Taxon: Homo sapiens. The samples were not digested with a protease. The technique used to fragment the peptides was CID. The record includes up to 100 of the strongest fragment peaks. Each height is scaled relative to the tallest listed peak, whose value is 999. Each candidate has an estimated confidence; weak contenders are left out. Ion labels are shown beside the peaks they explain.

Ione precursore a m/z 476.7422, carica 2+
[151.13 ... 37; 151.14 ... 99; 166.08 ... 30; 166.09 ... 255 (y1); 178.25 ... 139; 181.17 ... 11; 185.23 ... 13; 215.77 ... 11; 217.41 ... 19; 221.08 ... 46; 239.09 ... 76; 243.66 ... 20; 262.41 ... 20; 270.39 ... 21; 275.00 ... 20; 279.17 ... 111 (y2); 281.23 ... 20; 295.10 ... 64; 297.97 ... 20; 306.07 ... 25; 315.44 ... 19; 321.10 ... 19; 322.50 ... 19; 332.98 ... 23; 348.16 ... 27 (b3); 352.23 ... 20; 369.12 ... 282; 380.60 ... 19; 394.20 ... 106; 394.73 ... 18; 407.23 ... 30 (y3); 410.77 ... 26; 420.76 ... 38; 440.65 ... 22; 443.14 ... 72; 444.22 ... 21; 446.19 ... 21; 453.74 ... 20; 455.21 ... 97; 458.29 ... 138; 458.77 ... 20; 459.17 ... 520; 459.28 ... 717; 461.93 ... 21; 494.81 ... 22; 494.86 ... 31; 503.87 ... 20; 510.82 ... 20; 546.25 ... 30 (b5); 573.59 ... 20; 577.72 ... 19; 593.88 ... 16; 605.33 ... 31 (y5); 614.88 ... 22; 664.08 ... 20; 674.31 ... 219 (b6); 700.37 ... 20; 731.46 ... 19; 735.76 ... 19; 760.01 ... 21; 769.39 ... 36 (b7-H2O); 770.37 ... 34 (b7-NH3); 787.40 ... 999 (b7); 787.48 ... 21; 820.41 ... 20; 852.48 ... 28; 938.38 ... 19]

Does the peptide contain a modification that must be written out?
The answer is no.

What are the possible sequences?
* SPYPTQLF	probable, 95%

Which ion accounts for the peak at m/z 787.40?
Assignment for m/z 787.40: b7, i.e. the first 7 residues (SPYPTQL), charge 1+.

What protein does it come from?
ETS-related transcription factor Elf-1 (ELF1, P32519), residues 376 to 383.

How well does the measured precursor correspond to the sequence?
The mass error is -0.4 ppm, as the calculated m/z is 476.7424.

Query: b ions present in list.
b3, b5, b6 and b7.